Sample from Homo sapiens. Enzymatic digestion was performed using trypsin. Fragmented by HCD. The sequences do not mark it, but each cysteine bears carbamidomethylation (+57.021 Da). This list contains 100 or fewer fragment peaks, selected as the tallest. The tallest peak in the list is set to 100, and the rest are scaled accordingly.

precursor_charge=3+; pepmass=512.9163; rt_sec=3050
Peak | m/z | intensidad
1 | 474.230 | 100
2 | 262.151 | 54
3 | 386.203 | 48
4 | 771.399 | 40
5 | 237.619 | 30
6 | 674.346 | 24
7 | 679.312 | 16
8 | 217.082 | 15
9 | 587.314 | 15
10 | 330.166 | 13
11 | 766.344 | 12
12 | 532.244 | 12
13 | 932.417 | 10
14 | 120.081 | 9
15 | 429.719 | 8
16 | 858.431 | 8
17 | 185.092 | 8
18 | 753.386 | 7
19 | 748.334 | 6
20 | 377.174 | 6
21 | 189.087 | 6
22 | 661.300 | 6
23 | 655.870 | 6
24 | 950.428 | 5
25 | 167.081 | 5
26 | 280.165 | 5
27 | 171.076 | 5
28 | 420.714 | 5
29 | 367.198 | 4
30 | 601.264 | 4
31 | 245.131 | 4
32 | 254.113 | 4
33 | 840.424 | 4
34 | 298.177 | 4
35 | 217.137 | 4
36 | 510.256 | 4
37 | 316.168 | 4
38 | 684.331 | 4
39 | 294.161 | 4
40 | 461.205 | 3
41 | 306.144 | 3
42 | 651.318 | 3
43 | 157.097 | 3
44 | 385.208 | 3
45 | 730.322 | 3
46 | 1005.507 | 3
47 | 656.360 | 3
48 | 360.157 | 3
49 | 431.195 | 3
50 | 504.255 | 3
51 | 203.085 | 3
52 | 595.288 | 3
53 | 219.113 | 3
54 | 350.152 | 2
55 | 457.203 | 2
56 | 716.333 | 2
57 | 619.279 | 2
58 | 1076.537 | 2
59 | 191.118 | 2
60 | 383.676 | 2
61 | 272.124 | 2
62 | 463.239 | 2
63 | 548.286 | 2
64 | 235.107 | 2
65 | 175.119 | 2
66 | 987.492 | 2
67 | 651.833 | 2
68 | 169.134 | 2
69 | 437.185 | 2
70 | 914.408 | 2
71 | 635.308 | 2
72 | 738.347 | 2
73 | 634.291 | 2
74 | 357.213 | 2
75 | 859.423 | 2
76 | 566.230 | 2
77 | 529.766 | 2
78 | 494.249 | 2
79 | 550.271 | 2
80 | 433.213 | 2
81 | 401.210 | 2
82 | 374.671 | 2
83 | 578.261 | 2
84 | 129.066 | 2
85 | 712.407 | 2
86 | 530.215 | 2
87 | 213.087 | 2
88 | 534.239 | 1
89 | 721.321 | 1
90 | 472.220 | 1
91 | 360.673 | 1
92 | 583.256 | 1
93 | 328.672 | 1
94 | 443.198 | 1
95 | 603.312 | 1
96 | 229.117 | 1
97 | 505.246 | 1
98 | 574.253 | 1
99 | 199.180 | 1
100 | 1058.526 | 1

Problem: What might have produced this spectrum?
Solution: TDLMAFSPSLPDSR, high, 99%

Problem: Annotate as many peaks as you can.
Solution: 120.081 F immonium, 157.097 SP-CO internal, 167.081 SP-H2O internal, 175.119 y1, 185.092 SP internal, 189.087 a2, 191.118 AF-CO internal, 203.085 MA internal, 213.087 PD internal, 217.082 b2, 217.137 LM-CO internal, 219.113 AF internal, 229.117 DL internal, 235.107 FS internal, 237.619 y4^2, 245.131 LM internal, 254.113 SPS-H2O internal, 262.151 y2, 272.124 SPS internal, 280.165 PSL-H2O internal, 294.161 y5^2, 298.177 PSL internal, 306.144 AFS internal, 316.168 LMA internal, 328.672 y6-H2O^2, 330.166 b3, 350.152 MAF internal, 360.157 DLM internal, 377.174 y3, 385.208 SPSL internal, 386.203 y7^2, 420.714 y8-H2O^2, 429.719 y8^2, 431.195 DLMA internal, 433.213 a4, 437.185 MAFS internal, 443.198 b4-H2O, 457.203 y4-NH3, 461.205 b4, 463.239 LMAF internal, 474.230 y4, 494.249 y9-H2O^2, 510.256 PSLPD internal, 529.766 y10-H2O^2, 532.244 b5, 587.314 y5, 595.288 y11-H2O^2, 651.318 a6, 651.833 y12-H2O^2, 661.300 b6-H2O, 674.346 y6, 679.312 b6, 738.347 a7, 748.334 b7-H2O, 753.386 y7-H2O, 766.344 b7, 771.399 y7, 840.424 y8-H2O, 858.431 y8, 932.417 b9-H2O, 950.428 b9, 987.492 y9-H2O, 1005.507 y9, 1058.526 y10-H2O, 1076.537 y10